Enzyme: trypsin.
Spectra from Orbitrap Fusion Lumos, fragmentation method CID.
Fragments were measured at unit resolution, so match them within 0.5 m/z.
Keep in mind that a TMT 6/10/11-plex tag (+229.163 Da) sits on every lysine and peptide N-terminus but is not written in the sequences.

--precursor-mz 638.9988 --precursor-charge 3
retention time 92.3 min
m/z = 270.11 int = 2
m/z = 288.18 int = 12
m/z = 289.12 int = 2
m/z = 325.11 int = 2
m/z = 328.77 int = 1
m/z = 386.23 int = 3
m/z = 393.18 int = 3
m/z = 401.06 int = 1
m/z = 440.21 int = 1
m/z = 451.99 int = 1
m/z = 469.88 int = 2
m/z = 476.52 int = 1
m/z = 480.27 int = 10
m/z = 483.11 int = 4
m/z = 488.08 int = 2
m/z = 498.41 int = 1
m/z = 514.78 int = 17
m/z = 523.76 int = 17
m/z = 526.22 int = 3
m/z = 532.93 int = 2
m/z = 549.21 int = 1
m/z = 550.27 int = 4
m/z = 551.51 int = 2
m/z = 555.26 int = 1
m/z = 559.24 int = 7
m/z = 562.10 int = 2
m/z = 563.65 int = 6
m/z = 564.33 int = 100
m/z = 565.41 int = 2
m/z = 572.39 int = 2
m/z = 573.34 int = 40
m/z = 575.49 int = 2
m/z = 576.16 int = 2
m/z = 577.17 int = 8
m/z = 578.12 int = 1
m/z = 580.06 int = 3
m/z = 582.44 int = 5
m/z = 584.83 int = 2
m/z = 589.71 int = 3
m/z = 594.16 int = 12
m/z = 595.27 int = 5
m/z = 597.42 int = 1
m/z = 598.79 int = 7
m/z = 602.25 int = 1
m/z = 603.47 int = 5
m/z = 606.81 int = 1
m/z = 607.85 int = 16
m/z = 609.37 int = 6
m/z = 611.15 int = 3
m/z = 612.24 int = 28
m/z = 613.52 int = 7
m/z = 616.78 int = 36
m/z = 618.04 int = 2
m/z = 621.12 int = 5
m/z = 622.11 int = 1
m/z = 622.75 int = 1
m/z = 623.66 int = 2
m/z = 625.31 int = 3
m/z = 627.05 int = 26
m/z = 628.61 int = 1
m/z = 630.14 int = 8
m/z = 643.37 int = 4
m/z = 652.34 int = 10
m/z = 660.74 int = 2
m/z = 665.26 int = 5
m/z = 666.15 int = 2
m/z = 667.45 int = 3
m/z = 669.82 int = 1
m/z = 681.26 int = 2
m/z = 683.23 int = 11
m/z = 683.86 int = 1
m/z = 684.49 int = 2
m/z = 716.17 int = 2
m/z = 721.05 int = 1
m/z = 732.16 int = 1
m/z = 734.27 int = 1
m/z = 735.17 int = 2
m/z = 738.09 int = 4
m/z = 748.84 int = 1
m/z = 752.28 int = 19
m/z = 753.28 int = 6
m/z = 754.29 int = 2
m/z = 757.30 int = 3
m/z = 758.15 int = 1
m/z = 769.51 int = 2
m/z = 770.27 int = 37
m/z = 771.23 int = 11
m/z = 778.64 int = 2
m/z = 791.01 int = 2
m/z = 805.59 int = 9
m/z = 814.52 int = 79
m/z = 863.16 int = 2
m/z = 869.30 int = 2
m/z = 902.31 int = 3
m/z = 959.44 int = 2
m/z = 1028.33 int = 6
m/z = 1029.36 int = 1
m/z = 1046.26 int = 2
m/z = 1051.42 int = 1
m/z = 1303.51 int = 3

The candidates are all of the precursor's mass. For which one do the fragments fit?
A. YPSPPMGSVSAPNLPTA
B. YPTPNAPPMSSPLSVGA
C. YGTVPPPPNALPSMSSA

A, that is, YPSPPMGSVSAPNLPTA. The b and y ion matches total 12 for A, 2 for B and 2 for C.

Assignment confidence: 99%
Fragment assignments: 288.18 [y3], 612.24 [y6], 683.23 [y7], 770.27 [y8], 393.18 [b1], 577.17 [b3], 902.31 [b6], 480.27 [b7++], 523.76 [b8++], 573.34 [b9++], 616.78 [b10++], 1303.51 [b11], 652.34 [b11++], 814.52 [b14++], 594.16 [y6-H2O], 665.26 [y7-H2O], 752.28 [y8-H2O], 559.24 [b3-H2O], 514.78 [b8-H2O++], 564.33 [b9-H2O++], 607.85 [b10-H2O++], 643.37 [b11-H2O++], 805.59 [b14-H2O++], 578.12 [b3 isotope], 666.15 [y7-H2O isotope]